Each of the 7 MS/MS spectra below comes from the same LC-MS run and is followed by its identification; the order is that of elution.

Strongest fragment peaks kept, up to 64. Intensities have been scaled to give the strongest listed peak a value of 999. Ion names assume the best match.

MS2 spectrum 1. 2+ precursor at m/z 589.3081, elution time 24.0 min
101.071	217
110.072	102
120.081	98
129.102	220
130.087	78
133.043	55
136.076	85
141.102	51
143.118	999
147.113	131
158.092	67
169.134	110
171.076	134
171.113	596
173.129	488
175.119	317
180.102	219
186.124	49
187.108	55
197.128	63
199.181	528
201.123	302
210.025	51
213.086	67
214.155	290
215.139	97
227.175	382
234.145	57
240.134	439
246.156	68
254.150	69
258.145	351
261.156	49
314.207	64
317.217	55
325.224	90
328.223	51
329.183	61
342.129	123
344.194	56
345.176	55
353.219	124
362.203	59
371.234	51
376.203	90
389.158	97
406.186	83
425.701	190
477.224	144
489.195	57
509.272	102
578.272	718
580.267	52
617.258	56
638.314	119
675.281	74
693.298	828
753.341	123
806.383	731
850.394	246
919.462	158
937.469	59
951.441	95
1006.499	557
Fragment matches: 143.118 is a2, 693.298 is y6, 806.383 is y7, 578.272 is y5, 171.113 is b2, 1006.499 is y9, 199.181 is int. LL-CO, 173.129 is int. SL-CO, 240.134 is b3-H2O, 227.175 is int. LL, 258.145 is b3, 175.119 is y1, 201.123 is int. SL, 919.462 is y8, 477.224 is y4, 353.219 is b4-H2O, 389.158 is y3-NH3, 406.186 is y3, 675.281 is y6-H2O, 246.156 is y2, 158.092 is y1-NH3, 314.207 is int. SLL, 187.108 is int. VS, 133.043 is imm(C(cam))
Shortlist:
* AVSLLDTAC[Carbamidomethyl]AR as its M+1 isotope, probability 0.99

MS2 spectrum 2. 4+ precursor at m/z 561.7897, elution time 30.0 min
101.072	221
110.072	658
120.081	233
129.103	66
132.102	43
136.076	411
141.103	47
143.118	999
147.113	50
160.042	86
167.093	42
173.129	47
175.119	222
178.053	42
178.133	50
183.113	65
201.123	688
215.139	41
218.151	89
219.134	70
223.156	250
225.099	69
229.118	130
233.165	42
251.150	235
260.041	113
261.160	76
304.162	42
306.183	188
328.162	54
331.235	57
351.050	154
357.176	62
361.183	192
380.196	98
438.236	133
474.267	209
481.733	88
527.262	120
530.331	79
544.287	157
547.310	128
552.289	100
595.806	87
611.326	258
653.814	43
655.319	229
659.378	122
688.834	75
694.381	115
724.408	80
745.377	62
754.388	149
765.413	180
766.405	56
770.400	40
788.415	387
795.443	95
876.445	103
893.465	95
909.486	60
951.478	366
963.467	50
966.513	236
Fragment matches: 110.072 is imm(H), 611.326 is y5, 223.156 is a2, 966.513 is y9, 251.150 is b2, 120.081 is imm(F), 655.319 is b5, 175.119 is y1, 101.072 is imm(Q), 474.267 is y4, 361.183 is y3, 754.388 is b6, 527.262 is b4, 552.289 is y10 2+, 380.196 is b3, 795.443 is y7, 595.806 is y11 2+, 724.408 is y6, 688.834 is y13 2+, 745.377 is y14 2+, 909.486 is y8, 328.162 is b5 2+, 304.162 is y2
Shortlist:
* HIEFQVLADSHGNAIHLGER as its M+1 isotope, probability 0.99

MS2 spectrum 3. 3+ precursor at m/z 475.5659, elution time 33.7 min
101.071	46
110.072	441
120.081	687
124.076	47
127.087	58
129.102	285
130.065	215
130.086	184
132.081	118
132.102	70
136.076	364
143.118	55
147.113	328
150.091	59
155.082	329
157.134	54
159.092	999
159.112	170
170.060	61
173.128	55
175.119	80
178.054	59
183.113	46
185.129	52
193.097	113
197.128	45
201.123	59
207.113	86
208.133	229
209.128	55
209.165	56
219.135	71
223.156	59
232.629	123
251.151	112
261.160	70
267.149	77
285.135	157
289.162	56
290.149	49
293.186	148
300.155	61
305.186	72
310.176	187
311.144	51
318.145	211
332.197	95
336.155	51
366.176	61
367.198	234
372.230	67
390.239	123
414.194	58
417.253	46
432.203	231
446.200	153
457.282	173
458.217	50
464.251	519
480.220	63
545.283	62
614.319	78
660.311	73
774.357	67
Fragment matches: 159.092 is imm(W), 120.081 is imm(F), 464.251 is y4, 110.072 is imm(H), 136.076 is imm(Y), 155.082 is int. PG, 147.113 is y1, 129.102 is y1-H2O, 367.198 is y3, 432.203 is b3, 318.145 is int. PGY, 310.176 is y2, 130.086 is y1-NH3, 285.135 is int. FH, 232.629 is y4 2+, 251.151 is int. HL, 267.149 is a2, 660.311 is b5, 774.357 is b6, 480.220 is int. HLDN, 545.283 is b4, 366.176 is int. HLD, 223.156 is int. HL-CO, 414.194 is b3-H2O, 127.087 is int. PG-CO
Shortlist:
* FFHLDNWPGYK as its M+1 isotope, probability 0.99

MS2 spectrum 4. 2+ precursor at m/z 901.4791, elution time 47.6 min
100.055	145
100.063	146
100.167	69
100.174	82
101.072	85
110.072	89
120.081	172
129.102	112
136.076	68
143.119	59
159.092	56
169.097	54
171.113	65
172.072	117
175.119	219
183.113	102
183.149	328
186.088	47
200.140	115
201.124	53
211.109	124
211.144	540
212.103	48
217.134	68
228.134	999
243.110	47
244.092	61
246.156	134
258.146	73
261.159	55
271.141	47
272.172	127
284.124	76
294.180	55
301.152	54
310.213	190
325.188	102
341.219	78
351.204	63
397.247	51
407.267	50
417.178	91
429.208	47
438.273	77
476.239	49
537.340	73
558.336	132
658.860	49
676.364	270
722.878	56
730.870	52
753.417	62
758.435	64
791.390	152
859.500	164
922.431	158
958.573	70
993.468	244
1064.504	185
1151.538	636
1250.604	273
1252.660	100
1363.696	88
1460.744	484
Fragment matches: 228.134 is b2, 1151.538 is y11, 211.144 is int. IP, 1460.744 is y14, 183.149 is int. IP-CO, 1250.604 is y12, 676.364 is y6, 993.468 is y9, 175.119 is y1, 310.213 is int. PLV, 1064.504 is y10, 922.431 is y8, 791.390 is y7, 246.156 is y2, 211.109 is b2-NH3, 200.140 is a2, 325.188 is int. NIP, 183.113 is int. TV-H2O, 1363.696 is y13, 341.219 is b3, 438.273 is b4, 258.146 is int. VSA, 201.124 is int. TV, 730.870 is y14 2+, 397.247 is int. PLVS
Shortlist:
* LNIPLVSAAMDTVTEAR as its M+1 isotope, probability 0.99

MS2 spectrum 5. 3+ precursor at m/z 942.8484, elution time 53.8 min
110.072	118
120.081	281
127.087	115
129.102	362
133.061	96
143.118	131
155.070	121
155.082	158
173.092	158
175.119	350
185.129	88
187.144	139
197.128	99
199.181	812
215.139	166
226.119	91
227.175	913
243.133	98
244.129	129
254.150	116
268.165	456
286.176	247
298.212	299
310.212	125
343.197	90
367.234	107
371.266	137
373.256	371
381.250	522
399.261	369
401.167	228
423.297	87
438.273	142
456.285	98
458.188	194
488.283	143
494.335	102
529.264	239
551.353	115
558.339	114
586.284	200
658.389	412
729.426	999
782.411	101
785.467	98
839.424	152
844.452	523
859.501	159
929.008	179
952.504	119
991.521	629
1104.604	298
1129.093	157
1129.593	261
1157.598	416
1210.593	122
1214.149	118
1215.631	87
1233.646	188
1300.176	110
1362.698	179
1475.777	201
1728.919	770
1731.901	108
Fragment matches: 729.426 is y7, 227.175 is b2, 199.181 is a2, 1728.919 is y16, 991.521 is y9, 844.452 is y8, 381.250 is b4-H2O, 268.165 is int. LGP, 1157.598 is y22 2+, 658.389 is y6, 373.256 is y3, 399.261 is b4, 175.119 is y1, 298.212 is b3, 1104.604 is y10, 120.081 is imm(F), 1129.593 is y21 2+ isotope, 286.176 is int. LAT, 529.264 is int. PSTDK, 401.167 is int. PSTD, 1475.777 is y13, 1233.646 is y11, 929.008 is y17 2+, 1362.698 is y12, 215.139 is int. TL, 173.092 is int. AT, 155.082 is int. GP, 1129.093 is y21 2+, 488.283 is y4, 187.144 is int. TL-CO, 371.266 is a4, 244.129 is int. DK, 1214.149 is y23 2+, 254.150 is int. PGV, 551.353 is b6-H2O, 127.087 is int. GP-CO, 1300.176 is y25 2+, 367.234 is int. PGVL, 494.335 is b5-H2O, 197.128 is int. TL-H2O, 243.133 is int. LE, 343.197 is int. ATLG, 185.129 is int. LA, 1215.631 is y11-H2O
Shortlist:
* ILATLGPSTDKPGVLEELFDAGIDVVR as its M+1 isotope, probability 0.99

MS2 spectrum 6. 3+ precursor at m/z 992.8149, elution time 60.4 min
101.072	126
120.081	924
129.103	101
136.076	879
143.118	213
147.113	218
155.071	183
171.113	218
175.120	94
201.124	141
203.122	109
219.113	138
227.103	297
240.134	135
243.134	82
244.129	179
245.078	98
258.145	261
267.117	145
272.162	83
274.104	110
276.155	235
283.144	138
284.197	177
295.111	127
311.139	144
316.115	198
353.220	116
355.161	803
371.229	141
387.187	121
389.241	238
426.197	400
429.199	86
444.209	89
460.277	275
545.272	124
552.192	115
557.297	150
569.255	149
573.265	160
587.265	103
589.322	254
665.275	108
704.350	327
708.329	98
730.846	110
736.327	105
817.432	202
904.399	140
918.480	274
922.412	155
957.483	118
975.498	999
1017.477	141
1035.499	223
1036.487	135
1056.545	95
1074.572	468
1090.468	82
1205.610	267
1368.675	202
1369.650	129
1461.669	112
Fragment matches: 975.498 is y9, 120.081 is imm(F), 136.076 is imm(Y), 355.161 is int. PEQ, 1074.572 is y10, 426.197 is int. PEQA, 704.350 is y6, 227.103 is int. PE, 460.277 is y4, 918.480 is y8, 1205.610 is y11, 258.145 is y2-H2O, 589.322 is y5, 389.241 is y3, 276.155 is y2, 1035.499 is b10, 171.113 is b2, 147.113 is y1, 143.118 is a2, 1368.675 is y12, 817.432 is y7, 316.115 is int. DEA, 284.197 is b3, 573.265 is int. PEQAF, 922.412 is b9, 557.297 is b6, 267.117 is int. YM-CO, 311.139 is int. FY, 201.124 is int. IS, 371.229 is b4, 904.399 is b9-H2O, 219.113 is int. AF, 283.144 is int. FY-CO, 295.111 is int. YM, 101.072 is imm(Q), 387.187 is int. ISGE, 957.483 is y9-H2O, 353.220 is b4-H2O, 274.104 is int. SGE, 736.327 is int. PEQAFY, 129.103 is y1-H2O, 245.078 is int. DE, 429.199 is int. IDEA, 272.162 is int. GTI, 243.134 is int. IE
Shortlist:
* GIISGEYDSLPEQAFYMVGTIDEAIEK as its M+1 isotope, probability 0.99

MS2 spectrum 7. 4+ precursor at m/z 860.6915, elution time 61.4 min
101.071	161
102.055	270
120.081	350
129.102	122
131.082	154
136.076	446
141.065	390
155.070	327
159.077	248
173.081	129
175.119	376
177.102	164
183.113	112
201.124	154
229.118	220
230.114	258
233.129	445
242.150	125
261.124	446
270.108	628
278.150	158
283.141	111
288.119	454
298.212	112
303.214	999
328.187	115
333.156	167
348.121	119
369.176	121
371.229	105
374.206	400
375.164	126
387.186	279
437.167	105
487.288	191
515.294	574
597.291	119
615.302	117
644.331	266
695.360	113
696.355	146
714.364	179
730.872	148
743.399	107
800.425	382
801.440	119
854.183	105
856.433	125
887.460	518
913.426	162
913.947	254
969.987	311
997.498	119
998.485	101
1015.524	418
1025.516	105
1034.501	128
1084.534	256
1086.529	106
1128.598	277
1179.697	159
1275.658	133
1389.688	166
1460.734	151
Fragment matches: 303.214 is y2, 270.108 is b3-H2O, 515.294 is y4, 887.460 is y8, 288.119 is b3, 136.076 is imm(Y), 261.124 is int. PY, 233.129 is int. PY-CO, 1015.524 is y9, 374.206 is int. PYL, 141.065 is b2-H2O, 800.425 is y7, 175.119 is y1, 120.081 is imm(F), 969.987 is y17 2+, 387.186 is b4, 1128.598 is y10, 102.055 is imm(E), 644.331 is y5, 230.114 is int. TQ, 1084.534 is y19 2+, 159.077 is b2, 229.118 is int. EV, 487.288 is int. PYLL, 714.364 is b7, 333.156 is int. ANF, 1389.688 is y12, 913.426 is y16 2+, 101.071 is imm(Q), 131.082 is a2, 201.124 is int. EV-CO, 1460.734 is y13, 730.872 is y13 2+, 696.355 is b7-H2O, 1275.658 is y11, 242.150 is int. QI, 369.176 is b4-H2O, 597.291 is b6-H2O, 997.498 is y9-H2O, 615.302 is b6, 328.187 is int. VLD, 695.360 is y12 2+, 298.212 is int. LLA, 743.399 is y6, 1025.516 is y18-NH3 2+, 437.167 is int. DSYA, 998.485 is y9-NH3
Shortlist:
* GTEVLDVPYLLATQIDSYANFLQSGVEPDKR as its M+1 isotope, probability 0.99

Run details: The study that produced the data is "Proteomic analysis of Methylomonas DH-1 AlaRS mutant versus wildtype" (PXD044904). Derived from Methylomonas sp. Cell lysate proteins (100 µg) in TEAB reduced with DTT, alkylated with IAA, trypsin-digested, desalted on Oasis HLB; nanoLC on PepMap C18 50 cm, 130 min gradient; Q Exactive Plus positive mode, data-dependent top 12. Conditions of this sample: strain: DH-1; material: cells; medium: nitrate mineral salts medium with 20% methane. Proteolysis: trypsin. Fragmentation was carried out by HCD, with Q Exactive Plus as the instrument.